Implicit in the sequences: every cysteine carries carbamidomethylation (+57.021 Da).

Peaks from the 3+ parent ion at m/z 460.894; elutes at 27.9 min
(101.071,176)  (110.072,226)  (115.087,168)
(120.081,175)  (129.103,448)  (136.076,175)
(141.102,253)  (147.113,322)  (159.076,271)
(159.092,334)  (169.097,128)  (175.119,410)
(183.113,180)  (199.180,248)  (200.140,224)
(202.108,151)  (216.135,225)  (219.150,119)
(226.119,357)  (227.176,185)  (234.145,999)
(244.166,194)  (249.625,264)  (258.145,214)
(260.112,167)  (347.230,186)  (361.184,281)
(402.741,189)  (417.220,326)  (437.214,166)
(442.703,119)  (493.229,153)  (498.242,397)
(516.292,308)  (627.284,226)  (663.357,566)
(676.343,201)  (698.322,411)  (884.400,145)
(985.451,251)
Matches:
#1 APQVTWAEHGER: 99%
Calculated monoisotopic mass: 1379.6582 Da | Bonds covered: 9 of 11 | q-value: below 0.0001 | Neutral mass: 1379.660 Da
Peak labels:
ion	m/z
y6+	698.322
y1+	175.119
y4+	498.242
Imm-W	159.092
y3+	361.184
y4++	249.625
a2+	141.102
y8+	985.451
y5+	627.284
Imm-H	110.072
Imm-Q	101.071
y11+++	437.214
y8++	493.229
y7+	884.400
b2+	169.097
y7++	442.703
Further peaks fit a co-eluting peptide: TGVFVGNAR (2+, m/z 460.75): b2+ 159.076, b3+ 258.145, y4+ 417.220, y5+ 516.292, y6+ 663.357

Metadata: The sample derives from Streptomyces peucetius subsp. caesius. The proteins were cleaved with trypsin. Spectra were acquired by HCD fragmentation; the instrument was Q Exactive HF.